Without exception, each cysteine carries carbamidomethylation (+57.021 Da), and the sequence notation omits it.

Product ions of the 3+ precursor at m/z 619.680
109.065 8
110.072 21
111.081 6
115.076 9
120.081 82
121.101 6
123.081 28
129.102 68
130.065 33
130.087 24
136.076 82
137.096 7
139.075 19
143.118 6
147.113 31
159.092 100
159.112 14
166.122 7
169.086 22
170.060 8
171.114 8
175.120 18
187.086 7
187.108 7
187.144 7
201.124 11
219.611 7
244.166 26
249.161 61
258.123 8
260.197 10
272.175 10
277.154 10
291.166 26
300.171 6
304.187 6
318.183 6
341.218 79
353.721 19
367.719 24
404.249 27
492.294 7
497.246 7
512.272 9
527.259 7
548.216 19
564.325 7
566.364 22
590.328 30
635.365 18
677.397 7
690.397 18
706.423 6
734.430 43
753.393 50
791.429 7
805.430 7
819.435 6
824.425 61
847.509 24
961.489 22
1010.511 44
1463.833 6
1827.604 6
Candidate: NKHAIAVIWAYWLGSK - secure, 99%
Modifications: none
Theoretical neutral mass: 1856.0097 Da
Bonds covered: 10 of 15
Protein: Unconventional myosin-Ib (MYO1B, O43795)
Location: 808-823
Protein's organism: Homo sapiens
Order not fixed by the main ion series: N1-I5, G14-S15
Peak assignments: imm(H) = 110.072 | y1-H2O = 129.102 | y1-NH3 = 130.087 | imm(Y) = 136.076 | int. AV-CO = 143.118 | y1 = 147.113 | imm(W) = 159.092 | int. AV = 171.114 | int. WA = 258.123 | int. IW-CO = 272.175 | y3 = 291.166 | int. IW = 300.171 | b6^2+ = 318.183 | b7^2+ = 367.719 | y4 = 404.249 | y8-NH3^2+ = 497.246 | b5 = 564.325 | y5 = 590.328 | b6 = 635.365 | b7 = 734.430 | y6 = 753.393 | y7 = 824.425 | b8 = 847.509 | y8 = 1010.511

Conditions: Derived from Homo sapiens. The sample: tag: FLAG. The digest was prepared with trypsin. Precursor fragmentation: HCD.